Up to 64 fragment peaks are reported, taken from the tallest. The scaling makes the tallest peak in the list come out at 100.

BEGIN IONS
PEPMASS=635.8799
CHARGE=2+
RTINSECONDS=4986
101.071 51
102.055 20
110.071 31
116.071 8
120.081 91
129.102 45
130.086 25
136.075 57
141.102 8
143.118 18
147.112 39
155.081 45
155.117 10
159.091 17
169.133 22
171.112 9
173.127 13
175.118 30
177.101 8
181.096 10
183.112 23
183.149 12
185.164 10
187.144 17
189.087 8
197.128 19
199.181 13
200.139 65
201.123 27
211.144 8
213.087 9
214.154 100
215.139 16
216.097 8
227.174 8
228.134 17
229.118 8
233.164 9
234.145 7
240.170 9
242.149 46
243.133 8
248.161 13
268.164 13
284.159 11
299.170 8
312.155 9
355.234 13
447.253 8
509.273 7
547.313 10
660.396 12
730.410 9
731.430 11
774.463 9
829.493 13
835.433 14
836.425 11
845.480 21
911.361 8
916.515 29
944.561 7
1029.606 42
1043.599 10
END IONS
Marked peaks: {"175.118": "y1 +R", "547.313": "y5", "660.396": "y6 +L", "731.430": "y7 +A", "845.480": "y8 +N", "916.515": "y9 +A", "1029.606": "y10 +L", "242.149": "b2 +[+57.0215]-AL", "355.234": "b3 +L", "101.071": "a1", "214.154": "a2", "299.170": "int(LAN)"}
Interpretation: [+57.0215]-ALLANALTSALR (more likely than not)
Measured neutral mass: 1269.745 Da

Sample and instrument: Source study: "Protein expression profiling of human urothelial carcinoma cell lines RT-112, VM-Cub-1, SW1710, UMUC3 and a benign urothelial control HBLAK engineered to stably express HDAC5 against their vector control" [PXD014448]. The analysed material came from Homo sapiens. Recorded for this sample: strain: UM-UC-3; material: cultured cells; genotype: empty vector control; health: urothelial carcinoma; medium: DMEM GlutaMAX with 10% fetal calf serum. Cleavage enzyme: trypsin. These are HCD spectra acquired on Q Exactive.